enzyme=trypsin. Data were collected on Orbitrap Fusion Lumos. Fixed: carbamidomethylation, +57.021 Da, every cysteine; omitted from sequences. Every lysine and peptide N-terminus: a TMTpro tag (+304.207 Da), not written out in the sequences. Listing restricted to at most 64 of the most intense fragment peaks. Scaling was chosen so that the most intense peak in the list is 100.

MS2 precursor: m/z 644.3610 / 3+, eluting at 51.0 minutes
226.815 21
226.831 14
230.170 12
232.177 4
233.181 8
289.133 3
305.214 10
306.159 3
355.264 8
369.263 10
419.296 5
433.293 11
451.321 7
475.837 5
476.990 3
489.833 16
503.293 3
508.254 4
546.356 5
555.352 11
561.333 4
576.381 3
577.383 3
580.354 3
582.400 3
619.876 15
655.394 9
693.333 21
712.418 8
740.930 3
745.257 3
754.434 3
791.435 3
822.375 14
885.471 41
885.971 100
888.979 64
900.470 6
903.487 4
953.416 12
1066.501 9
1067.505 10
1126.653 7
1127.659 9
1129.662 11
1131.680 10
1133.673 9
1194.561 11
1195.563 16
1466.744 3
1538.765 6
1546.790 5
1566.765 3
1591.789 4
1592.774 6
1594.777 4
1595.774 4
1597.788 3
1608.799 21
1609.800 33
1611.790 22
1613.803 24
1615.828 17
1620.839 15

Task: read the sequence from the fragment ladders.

Precursor (3+) at m/z 644.3610: neutral mass 1930.061 Da.

Start at 19.018 (water plus a proton) and follow the y series from the C-terminus:
y2 306.159: +287.141 = a gap (could be M + R, or T + W, in either order)
y4 508.254: +202.095 = a gap (could be A + M, or T + T, in either order)
y6 693.333: +185.079 = a gap (could be A + N, or G + Q, in either order)
y7 822.375: +129.042 = E
y8 953.416: +131.041 = M
y9 1066.501: +113.085 = L/I
y10 1194.561: +128.060 = Q
From the last y ion up to MH+: 736.51 = K(+304.21) with the terminal +304.21

These steps get as far as KQLME[185.079 Da][202.095 Da][287.141 Da], leaving the gaps open. Leu and Ile weigh the same, so both are written L.

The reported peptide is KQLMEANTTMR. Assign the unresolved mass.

AN accounts for the 185.079 gap (calc. 185.080).
TT accounts for the 202.095 gap (calc. 202.095).
MR accounts for the 287.141 gap (calc. 287.142).
The peptide's calculated mass is 1930.063 Da.

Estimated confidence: secure, 99%
Fragment ions: {"y2-NH3": 289.133, "intact tag": 305.214, "y2": 306.159, "b1^2+": 369.263, "b2^2+": 433.293, "b3^2+": 489.833, "y4": 508.254, "b4^2+": 555.352, "b5^2+": 619.876, "b6^2+": 655.394, "y6": 693.333, "b7^2+": 712.418, "b8-NH3^2+": 754.434, "y7": 822.375, "y8": 953.416, "y9": 1066.501, "y9 isotope": 1067.505, "y10": 1194.561}